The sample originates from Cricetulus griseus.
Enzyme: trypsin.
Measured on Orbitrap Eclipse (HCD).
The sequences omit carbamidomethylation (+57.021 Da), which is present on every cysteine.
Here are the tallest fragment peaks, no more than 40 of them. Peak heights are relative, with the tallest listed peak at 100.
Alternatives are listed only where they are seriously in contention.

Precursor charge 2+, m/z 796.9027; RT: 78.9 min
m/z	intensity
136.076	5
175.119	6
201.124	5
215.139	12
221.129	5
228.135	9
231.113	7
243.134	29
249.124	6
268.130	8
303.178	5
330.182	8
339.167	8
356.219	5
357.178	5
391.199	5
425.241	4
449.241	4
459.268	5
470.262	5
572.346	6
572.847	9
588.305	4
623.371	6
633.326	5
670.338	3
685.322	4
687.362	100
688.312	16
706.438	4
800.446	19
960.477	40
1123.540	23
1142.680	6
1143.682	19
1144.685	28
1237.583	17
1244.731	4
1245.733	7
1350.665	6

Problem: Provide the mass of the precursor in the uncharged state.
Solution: The neutral mass is 1591.791 Da, from (m/z − 1.00728) × 2.

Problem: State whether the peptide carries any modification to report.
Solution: No, there is none to report.

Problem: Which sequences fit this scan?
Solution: LELNYCIPMGVQR 0.99

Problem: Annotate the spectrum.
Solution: 687.362 y6; 960.477 y8; 243.134 b2; 1123.540 y9; 800.446 y7; 1237.583 y10; 215.139 a2; 228.135 internal-LN; 339.167 internal-ELN-H2O; 175.119 y1; 1350.665 y11; 459.268 y4; 136.076 Y immonium; 633.326 b5; 357.178 internal-ELN; 303.178 y2; 356.219 b3; 391.199 internal-LNY; 470.262 b4; 670.338 y6-NH3

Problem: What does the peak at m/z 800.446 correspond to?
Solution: Peak m/z 800.446 -> y7: the last 7 residues (IPMGVQR), charge 1+.

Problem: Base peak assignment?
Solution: The peak at m/z 687.362 comes from y6, that is, the last 6 residues (PMGVQR), charge 1+.